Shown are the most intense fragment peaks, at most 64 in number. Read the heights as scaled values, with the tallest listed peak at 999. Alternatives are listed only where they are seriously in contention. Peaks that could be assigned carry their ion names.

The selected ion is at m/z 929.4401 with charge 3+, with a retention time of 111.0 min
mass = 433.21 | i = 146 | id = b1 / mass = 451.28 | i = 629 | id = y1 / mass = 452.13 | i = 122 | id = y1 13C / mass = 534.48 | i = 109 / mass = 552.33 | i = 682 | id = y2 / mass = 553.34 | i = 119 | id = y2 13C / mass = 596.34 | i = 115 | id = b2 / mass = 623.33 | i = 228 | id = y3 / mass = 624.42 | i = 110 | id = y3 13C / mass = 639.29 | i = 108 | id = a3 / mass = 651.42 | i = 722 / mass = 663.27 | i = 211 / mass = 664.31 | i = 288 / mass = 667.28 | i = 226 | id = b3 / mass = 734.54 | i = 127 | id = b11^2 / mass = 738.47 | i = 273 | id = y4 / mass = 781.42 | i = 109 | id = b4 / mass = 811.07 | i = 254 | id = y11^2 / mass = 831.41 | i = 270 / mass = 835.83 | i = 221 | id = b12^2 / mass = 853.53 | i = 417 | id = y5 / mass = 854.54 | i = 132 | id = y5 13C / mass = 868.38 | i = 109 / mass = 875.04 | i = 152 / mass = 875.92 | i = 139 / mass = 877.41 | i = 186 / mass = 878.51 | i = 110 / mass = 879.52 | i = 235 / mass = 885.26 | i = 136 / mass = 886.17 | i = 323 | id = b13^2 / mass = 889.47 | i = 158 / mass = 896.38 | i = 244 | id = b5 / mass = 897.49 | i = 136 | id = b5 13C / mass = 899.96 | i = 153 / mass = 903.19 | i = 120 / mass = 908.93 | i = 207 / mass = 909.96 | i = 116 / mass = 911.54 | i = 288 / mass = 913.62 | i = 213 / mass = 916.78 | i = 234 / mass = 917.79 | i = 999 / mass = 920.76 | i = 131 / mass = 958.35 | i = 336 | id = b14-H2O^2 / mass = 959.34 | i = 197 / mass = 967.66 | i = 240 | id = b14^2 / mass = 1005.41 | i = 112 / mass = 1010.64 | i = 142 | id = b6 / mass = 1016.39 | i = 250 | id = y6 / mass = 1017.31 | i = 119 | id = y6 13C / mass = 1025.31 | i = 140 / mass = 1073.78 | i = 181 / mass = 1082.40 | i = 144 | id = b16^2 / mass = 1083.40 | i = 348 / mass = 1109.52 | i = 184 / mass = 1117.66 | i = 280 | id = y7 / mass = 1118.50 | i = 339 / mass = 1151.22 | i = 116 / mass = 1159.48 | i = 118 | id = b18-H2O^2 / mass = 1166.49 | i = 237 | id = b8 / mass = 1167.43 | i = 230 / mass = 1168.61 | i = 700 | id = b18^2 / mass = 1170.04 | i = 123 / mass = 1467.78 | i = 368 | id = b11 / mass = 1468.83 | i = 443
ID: (tmtpro)-QYANDNGVDGEW(ox)TYDDATK(tmtpro) - 0.90
Chemical formula: C108[13C]14H178N26[15N]4O44 | Theoretical neutral mass: 2785.2964 Da | Backbone bonds with an ion: 15 of 18 | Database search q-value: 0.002 | Precursor neutral mass: 2785.298 Da

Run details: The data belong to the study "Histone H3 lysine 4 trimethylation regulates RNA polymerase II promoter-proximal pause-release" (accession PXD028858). Source species: Mus musculus. The sample: strain: E14 embryonic stem cells, DPY30-mAID; material: cells; extract: immunoprecipitate; mixed conditions: vehicle (DMSO) 0 h and auxin 8 h; anti-RNA polymerase II and IgG control pull-downs. Digestion protease: trypsin. Acquired on Orbitrap Fusion Lumos with CID. Fragment tolerance: 0.5 m/z.